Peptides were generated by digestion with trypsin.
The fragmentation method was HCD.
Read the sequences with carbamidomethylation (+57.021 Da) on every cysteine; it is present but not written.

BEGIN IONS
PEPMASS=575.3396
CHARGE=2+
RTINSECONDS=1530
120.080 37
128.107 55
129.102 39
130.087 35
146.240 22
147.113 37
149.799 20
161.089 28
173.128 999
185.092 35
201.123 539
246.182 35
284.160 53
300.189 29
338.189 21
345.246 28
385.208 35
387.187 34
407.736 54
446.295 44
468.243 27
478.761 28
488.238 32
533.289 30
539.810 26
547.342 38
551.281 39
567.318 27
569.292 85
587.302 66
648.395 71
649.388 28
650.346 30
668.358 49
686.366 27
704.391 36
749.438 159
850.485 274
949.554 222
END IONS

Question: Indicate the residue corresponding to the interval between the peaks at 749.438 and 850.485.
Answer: The two peaks differ by 101.047; this matches threonine (T), residue mass 101.048.

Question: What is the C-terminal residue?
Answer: Lysine (K)

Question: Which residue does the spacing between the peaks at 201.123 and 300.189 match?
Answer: A residue mass of 99.068, that of valine (V), matches the observed gap of 99.066.

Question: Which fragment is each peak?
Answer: 129.102 -> y1-H2O | 130.087 -> y1-NH3 | 147.113 -> y1 | 173.128 -> a2 | 201.123 -> b2 | 246.182 -> y2 | 300.189 -> b3 | 345.246 -> y3 | 446.295 -> y4 | 547.342 -> y5 | 648.395 -> y6 | 686.366 -> b7-H2O | 704.391 -> b7 | 749.438 -> y7 | 850.485 -> y8 | 949.554 -> y9

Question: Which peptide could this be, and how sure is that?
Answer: SIVTTTTTVVK (99%)

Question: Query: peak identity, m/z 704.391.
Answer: m/z: 704.391 | Ion: b7 | Description: the first 7 residues (SIVTTTT), charge 1+

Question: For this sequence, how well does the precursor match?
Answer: Calc. m/z 575.3399, error -0.5 ppm.